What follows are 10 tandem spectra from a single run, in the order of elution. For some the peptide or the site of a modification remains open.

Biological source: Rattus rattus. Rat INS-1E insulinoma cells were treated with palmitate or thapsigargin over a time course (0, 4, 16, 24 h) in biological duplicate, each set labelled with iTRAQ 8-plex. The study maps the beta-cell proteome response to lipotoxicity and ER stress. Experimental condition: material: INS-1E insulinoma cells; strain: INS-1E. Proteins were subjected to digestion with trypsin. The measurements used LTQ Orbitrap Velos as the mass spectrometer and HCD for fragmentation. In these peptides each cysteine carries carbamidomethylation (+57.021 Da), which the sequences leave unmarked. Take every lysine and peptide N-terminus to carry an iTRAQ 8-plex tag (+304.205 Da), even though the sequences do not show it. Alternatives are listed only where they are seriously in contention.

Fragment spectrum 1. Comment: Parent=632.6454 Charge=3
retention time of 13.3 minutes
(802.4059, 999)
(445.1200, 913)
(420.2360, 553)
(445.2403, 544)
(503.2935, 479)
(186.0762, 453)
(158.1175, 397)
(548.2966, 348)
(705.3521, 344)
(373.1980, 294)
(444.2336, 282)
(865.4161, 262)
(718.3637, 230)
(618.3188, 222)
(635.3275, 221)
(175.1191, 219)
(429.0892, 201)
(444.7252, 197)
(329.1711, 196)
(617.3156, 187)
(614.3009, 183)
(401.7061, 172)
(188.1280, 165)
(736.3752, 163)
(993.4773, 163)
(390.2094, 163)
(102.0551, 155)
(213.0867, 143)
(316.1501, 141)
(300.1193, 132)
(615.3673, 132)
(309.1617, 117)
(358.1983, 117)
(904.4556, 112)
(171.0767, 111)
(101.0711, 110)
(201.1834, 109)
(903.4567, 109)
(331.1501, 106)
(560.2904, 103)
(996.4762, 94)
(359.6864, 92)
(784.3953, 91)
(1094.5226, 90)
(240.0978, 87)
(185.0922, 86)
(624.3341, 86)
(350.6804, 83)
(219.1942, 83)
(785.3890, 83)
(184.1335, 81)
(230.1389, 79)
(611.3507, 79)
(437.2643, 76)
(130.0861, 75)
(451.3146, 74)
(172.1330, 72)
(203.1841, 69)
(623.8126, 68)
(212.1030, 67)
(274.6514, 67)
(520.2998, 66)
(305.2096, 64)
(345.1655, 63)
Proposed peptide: DQSTEQTPSDLSQR
Match probability: 99%
Monoisotopic mass: 1894.9175 Da
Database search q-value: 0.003
Order not fixed by the main ion series: S12-Q13
What each peak is:
175.1191,y(1)
390.2094,y(3)
503.2935,y(4)
618.3188,y(5)
705.3521,y(6)
802.4059,y(7)
401.7061,y(7)^2
903.4567,y(8)
420.2360,b(1)
548.2966,b(2)
635.3275,b(3)
736.3752,b(4)
865.4161,b(5)
993.4773,b(6)
1094.5226,b(7)
784.3953,y(7)-H2O
617.3156,b(3)-H2O
718.3637,b(4)-H2O
520.2998,a(2)
185.0922,internal-PS
300.1193,internal-PSD
316.1501,internal-SDL
101.0711,imm Q
102.0551,imm E
305.2096,intact tag
785.3890,y(7)-H2O M+1
904.4556,y(8) M+1

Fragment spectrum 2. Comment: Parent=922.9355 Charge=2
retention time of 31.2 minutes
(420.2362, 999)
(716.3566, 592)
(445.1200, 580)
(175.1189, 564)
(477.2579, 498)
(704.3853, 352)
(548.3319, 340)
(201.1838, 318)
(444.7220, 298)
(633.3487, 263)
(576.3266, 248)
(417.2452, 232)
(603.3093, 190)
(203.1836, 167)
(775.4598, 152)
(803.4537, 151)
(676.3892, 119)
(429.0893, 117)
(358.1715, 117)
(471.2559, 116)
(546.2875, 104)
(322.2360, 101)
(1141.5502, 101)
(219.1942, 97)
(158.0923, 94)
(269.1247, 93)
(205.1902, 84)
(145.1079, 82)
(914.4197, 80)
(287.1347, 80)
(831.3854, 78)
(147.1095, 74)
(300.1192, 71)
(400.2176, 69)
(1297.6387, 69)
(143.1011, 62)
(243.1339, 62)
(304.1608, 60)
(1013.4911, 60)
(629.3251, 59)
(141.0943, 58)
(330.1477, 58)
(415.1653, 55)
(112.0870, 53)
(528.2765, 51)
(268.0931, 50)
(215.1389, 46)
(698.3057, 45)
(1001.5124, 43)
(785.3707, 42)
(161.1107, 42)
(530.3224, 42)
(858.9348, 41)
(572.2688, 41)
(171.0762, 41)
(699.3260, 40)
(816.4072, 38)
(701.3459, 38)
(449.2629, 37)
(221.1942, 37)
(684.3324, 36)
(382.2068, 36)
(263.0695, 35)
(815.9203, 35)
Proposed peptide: DGVGAVM[Oxidation]DSM[Oxidation]ELER
Match probability: 99%
Monoisotopic mass: 1843.8599 Da
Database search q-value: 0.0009
Order not fixed by the main ion series: M7-M10
What each peak is:
175.1189,y(1)
304.1608,y(2)
417.2452,y(3)
546.2875,y(4)
420.2362,b(1)
477.2579,b(2)
576.3266,b(3)
633.3487,b(4)
704.3853,b(5)
803.4537,b(6)
158.0923,y(1)-NH3
287.1347,y(2)-NH3
400.2176,y(3)-NH3
528.2765,y(4)-H2O
629.3251,y(5)-CH4SO
716.3566,y(6)-CH4SO
831.3854,y(7)-CH4SO
1001.5124,b(8)-CH4SO
449.2629,a(2)
548.3319,a(3)
676.3892,a(5)
775.4598,a(6)
914.4197,precursor-NH3^2
215.1389,internal-EL-CO
243.1339,internal-EL
263.0695,internal-M[Oxidation]D
112.0870,imm R-NH3

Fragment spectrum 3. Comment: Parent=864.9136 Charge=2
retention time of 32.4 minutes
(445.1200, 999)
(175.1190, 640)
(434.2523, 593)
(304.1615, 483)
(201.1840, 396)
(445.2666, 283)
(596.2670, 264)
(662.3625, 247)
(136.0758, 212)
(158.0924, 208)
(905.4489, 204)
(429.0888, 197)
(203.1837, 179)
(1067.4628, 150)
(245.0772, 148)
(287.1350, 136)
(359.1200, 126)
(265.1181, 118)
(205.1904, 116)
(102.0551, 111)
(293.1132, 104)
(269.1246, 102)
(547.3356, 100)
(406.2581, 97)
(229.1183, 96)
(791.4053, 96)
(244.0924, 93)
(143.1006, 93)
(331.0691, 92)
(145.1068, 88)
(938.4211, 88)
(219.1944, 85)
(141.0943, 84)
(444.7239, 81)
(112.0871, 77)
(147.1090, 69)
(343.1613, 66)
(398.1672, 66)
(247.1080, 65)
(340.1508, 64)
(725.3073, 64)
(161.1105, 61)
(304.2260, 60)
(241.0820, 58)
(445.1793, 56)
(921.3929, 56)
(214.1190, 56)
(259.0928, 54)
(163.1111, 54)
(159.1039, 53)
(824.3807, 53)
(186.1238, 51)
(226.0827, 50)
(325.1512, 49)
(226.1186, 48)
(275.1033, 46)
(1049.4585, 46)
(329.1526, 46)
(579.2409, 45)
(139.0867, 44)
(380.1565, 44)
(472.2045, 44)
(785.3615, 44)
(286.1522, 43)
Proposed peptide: ELDENVEYEER
Match probability: 99%
Monoisotopic mass: 1727.8157 Da
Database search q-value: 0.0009
Order not fixed by the main ion series: Y8-E9
What each peak is:
175.1190,y(1)
304.1615,y(2)
596.2670,y(4)
725.3073,y(5)
824.3807,y(6)
938.4211,y(7)
1067.4628,y(8)
434.2523,b(1)
547.3356,b(2)
662.3625,b(3)
791.4053,b(4)
905.4489,b(5)
158.0924,y(1)-NH3
286.1522,y(2)-H2O
287.1350,y(2)-NH3
579.2409,y(4)-NH3
921.3929,y(7)-NH3
1049.4585,y(8)-H2O
406.2581,a(1)
186.1238,internal-NV-CO
214.1190,internal-NV
226.0827,internal-EN-H2O
229.1183,internal-LD
241.0820,internal-EE-H2O
244.0924,internal-EN
245.0772,internal-DE
259.0928,internal-EE
265.1181,internal-EY-CO
275.1033,internal-EY-H2O
293.1132,internal-EY
325.1512,internal-ENV-H2O
343.1613,internal-ENV
359.1200,internal-DEN
472.2045,internal-LDEN
102.0551,imm E
112.0871,imm R-NH3
136.0758,imm Y

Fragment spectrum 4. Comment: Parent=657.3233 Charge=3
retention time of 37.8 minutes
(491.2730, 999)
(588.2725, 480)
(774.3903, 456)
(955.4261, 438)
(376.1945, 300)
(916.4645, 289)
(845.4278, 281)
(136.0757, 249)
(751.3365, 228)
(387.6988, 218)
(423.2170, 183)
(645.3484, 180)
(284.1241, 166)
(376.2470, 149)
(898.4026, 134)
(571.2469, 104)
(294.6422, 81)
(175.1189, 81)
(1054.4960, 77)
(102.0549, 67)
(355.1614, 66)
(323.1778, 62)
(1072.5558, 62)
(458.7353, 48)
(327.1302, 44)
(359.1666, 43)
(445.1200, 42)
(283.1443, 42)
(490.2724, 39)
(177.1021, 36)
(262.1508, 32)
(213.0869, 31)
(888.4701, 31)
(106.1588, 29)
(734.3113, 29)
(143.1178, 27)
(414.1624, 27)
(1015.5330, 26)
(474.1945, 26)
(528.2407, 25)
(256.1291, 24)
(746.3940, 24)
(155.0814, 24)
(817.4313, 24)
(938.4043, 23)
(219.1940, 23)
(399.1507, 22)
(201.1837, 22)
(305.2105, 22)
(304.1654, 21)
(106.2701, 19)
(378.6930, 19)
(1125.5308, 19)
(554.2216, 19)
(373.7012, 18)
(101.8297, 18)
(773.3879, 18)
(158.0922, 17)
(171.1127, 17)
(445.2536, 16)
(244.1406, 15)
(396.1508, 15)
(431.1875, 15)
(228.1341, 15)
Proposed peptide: ADPGEAAVGFYPDNSR
Match probability: 99%
Monoisotopic mass: 1968.9484 Da
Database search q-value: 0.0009
Order not fixed by the main ion series: P3-G4, P12-D13
What each peak is:
175.1189,y(1)
262.1508,y(2)
376.1945,y(3)
588.2725,y(5)
294.6422,y(5)^2
751.3365,y(6)
898.4026,y(7)
955.4261,y(8)
1054.4960,y(9)
1125.5308,y(10)
376.2470,b(1)
491.2730,b(2)
645.3484,b(4)
774.3903,b(5)
845.4278,b(6)
916.4645,b(7)
1015.5330,b(8)
1072.5558,b(9)
158.0922,y(1)-NH3
244.1406,y(2)-H2O
359.1666,y(3)-NH3
474.1945,y(4)-NH3
571.2469,y(5)-NH3
734.3113,y(6)-NH3
938.4043,y(8)-NH3
746.3940,a(5)
817.4313,a(6)
888.4701,a(7)
143.1178,internal-AV-CO
155.0814,internal-PG
171.1127,internal-AV
213.0869,internal-DP
228.1341,internal-AVG
284.1241,internal-PGE
304.1654,internal-VGF
327.1302,internal-PDN
355.1614,internal-PGEA
399.1507,internal-DPGE
414.1624,internal-PDNS
102.0549,imm E
136.0757,imm Y
305.2105,intact tag

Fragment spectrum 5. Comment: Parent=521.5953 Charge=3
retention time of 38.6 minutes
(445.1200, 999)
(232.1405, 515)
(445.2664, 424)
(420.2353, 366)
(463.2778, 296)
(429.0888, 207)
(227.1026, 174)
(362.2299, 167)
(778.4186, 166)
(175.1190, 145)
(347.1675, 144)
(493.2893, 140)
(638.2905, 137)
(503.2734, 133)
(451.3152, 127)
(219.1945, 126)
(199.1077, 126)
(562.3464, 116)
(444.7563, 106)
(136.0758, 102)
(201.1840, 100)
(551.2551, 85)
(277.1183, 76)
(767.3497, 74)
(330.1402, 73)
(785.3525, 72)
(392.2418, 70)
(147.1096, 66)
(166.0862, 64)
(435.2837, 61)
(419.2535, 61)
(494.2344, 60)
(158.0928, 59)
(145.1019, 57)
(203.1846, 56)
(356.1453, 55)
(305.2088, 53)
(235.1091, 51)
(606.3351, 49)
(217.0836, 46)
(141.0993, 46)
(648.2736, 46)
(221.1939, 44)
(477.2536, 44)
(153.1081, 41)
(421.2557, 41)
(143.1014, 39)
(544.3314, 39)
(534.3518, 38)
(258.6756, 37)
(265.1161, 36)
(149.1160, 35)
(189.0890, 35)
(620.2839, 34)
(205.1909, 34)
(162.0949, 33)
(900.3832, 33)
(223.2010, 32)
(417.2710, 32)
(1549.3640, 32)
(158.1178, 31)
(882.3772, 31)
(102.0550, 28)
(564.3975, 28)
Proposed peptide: GTVTDFSGFDGR
Match probability: 99%
Monoisotopic mass: 1561.7679 Da
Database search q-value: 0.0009
Order not fixed by the main ion series: none
What each peak is:
175.1190,y(1)
232.1405,y(2)
347.1675,y(3)
494.2344,y(4)
551.2551,y(5)
638.2905,y(6)
785.3525,y(7)
900.3832,y(8)
362.2299,b(1)
463.2778,b(2)
562.3464,b(3)
778.4186,b(5)
158.0928,y(1)-NH3
330.1402,y(3)-NH3
620.2839,y(6)-H2O
767.3497,y(7)-H2O
882.3772,y(8)-H2O
445.2664,b(2)-H2O
544.3314,b(3)-H2O
435.2837,a(2)
534.3518,a(3)
189.0890,internal-TD-CO
217.0836,internal-TD
235.1091,internal-FS
305.2088,intact tag

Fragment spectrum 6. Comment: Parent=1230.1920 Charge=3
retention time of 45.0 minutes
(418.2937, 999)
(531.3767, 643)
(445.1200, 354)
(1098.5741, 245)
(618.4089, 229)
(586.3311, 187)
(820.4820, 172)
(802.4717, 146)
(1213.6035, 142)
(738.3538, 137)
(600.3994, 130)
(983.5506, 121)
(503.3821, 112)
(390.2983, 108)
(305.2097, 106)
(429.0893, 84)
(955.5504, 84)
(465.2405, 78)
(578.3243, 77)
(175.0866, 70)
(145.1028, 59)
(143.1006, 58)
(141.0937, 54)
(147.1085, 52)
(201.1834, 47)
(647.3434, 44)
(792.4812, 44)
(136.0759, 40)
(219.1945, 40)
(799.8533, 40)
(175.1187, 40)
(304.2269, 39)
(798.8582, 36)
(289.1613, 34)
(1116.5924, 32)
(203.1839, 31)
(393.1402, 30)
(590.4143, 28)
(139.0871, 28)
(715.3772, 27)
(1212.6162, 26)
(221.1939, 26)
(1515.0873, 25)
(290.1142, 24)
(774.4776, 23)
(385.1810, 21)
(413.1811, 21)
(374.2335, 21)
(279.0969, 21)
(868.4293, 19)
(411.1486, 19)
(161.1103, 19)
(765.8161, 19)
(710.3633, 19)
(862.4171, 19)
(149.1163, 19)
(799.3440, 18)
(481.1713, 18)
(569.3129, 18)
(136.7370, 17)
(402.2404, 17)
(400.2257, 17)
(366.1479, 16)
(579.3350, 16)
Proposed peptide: CLCPSCGTENIYDNVFEGSGM[Oxidation]DM[Oxidation]EPSLNR
Match probability: 90%
Monoisotopic mass: 3687.5563 Da
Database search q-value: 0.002
Order not fixed by the main ion series: P4-D22, P25-S26
What each peak is:
175.1187,y(1)
289.1613,y(2)
402.2404,y(3)
586.3311,y(5)
715.3772,y(6)
862.4171,y(7)
465.2405,b(1)
578.3243,b(2)
738.3538,b(3)
569.3129,y(5)-NH3
710.3633,a(3)
136.0759,imm Y
305.2097,intact tag
579.3350,b(2) M+1

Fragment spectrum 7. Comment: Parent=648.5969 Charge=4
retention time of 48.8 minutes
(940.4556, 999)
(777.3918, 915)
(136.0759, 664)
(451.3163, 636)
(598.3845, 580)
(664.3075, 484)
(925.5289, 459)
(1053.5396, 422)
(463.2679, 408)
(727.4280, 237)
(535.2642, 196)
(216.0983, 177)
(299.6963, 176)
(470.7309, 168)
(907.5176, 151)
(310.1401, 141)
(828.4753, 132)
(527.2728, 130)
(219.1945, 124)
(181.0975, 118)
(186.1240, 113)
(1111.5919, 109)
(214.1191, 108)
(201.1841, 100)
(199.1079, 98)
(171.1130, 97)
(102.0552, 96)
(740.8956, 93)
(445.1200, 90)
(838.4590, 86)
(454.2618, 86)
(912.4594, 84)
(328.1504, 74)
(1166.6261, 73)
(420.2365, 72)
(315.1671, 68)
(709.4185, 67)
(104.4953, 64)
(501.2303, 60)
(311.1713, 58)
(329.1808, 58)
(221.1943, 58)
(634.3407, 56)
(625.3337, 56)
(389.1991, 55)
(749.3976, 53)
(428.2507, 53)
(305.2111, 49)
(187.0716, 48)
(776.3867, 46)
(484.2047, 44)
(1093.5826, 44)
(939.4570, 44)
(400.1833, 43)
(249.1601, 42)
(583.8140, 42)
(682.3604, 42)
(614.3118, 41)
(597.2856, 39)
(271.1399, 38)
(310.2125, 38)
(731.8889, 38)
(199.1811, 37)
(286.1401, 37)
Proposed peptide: DDELYILTNVGEPTEFK
Match probability: 99%
Monoisotopic mass: 2590.3628 Da
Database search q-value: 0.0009
Order not fixed by the main ion series: T8-V10, G11-E12
What each peak is:
451.3163,y(1)
598.3845,y(2)
299.6963,y(2)^2
727.4280,y(3)
828.4753,y(4)
925.5289,y(5)
463.2679,y(5)^2
1111.5919,y(7)
420.2365,b(1)
535.2642,b(2)
664.3075,b(3)
777.3918,b(4)
940.4556,b(5)
1053.5396,b(6)
1166.6261,b(7)
709.4185,y(3)-H2O
907.5176,y(5)-H2O
454.2618,y(5)-H2O^2
1093.5826,y(7)-H2O
749.3976,a(4)
912.4594,a(5)
171.1130,internal-PT-CO
181.0975,internal-PT-H2O
186.1240,internal-NV-CO
187.0716,internal-GE
199.1079,internal-PT
214.1191,internal-NV
216.0983,internal-TN
271.1399,internal-NVG
286.1401,internal-VGE
310.1401,internal-EPT-H2O
311.1713,internal-LTN-H2O
315.1671,internal-TNV
328.1504,internal-EPT
329.1808,internal-LTN
400.1833,internal-NVGE
428.2507,internal-LTNV
102.0552,imm E
136.0759,imm Y
305.2111,intact tag

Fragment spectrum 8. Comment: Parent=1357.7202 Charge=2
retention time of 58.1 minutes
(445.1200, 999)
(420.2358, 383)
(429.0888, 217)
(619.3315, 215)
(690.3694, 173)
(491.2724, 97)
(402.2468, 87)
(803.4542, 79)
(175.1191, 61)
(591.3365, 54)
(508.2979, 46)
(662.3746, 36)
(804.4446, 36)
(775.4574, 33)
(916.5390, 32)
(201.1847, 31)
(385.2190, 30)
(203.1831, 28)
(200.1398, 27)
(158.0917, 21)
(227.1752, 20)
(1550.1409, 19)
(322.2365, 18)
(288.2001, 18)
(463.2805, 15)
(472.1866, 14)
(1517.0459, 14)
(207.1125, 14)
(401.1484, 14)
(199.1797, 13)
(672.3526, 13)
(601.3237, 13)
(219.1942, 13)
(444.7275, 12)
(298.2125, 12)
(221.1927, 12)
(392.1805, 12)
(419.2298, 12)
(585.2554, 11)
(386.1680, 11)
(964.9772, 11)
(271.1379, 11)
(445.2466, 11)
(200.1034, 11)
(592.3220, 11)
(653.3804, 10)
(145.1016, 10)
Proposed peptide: DAQALLLLYDITNQSSFDNIR
Match probability: 90%
Monoisotopic mass: 2713.4230 Da
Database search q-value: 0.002
Order not fixed by the main ion series: L7-D18
What each peak is:
175.1191,y(1)
288.2001,y(2)
402.2468,y(3)
420.2358,b(1)
491.2724,b(2)
619.3315,b(3)
690.3694,b(4)
803.4542,b(5)
916.5390,b(6)
158.0917,y(1)-NH3
385.2190,y(3)-NH3
601.3237,b(3)-H2O
672.3526,b(4)-H2O
463.2805,a(2)
591.3365,a(3)
662.3746,a(4)
775.4574,a(5)
199.1797,internal-LL-CO
200.1034,internal-AQ
227.1752,internal-LL
271.1379,internal-AQA
298.2125,internal-ALL
392.1805,internal-LYD
804.4446,b(5) M+1

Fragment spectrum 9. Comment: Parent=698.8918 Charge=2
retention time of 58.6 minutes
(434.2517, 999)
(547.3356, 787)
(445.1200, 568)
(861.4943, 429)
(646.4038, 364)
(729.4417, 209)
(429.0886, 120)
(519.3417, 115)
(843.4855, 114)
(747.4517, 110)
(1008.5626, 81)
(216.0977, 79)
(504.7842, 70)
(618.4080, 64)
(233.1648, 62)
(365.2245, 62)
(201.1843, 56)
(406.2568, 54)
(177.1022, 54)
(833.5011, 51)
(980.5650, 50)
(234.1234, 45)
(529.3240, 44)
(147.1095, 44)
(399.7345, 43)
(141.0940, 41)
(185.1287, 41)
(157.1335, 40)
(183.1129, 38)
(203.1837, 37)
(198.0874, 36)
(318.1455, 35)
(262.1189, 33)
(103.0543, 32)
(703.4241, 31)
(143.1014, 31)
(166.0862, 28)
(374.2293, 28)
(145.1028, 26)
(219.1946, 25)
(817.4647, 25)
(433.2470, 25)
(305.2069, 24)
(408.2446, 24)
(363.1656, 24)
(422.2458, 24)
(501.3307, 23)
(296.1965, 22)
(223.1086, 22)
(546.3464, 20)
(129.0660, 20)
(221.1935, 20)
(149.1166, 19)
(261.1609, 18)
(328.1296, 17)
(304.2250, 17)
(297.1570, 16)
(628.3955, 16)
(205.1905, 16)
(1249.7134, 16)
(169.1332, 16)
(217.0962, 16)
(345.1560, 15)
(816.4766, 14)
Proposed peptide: unassigned

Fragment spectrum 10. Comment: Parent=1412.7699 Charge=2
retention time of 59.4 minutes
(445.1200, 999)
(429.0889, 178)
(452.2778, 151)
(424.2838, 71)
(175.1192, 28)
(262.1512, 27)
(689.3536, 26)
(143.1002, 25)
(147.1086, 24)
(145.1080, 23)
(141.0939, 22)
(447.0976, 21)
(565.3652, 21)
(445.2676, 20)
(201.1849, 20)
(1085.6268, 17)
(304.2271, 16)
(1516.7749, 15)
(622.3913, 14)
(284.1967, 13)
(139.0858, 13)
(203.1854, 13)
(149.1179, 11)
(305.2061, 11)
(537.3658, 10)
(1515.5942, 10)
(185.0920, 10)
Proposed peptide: FLGGTTDTTILEADAVLLGLQESR
Match probability: 90%
Monoisotopic mass: 2823.5173 Da
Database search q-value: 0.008
Order not fixed by the main ion series: G4-D14, A15-L18, G19-E22
What each peak is:
175.1192,y(1)
262.1512,y(2)
689.3536,y(6)
1085.6268,y(10)
452.2778,b(1)
565.3652,b(2)
622.3913,b(3)
424.2838,a(1)
537.3658,a(2)
284.1967,internal-AVL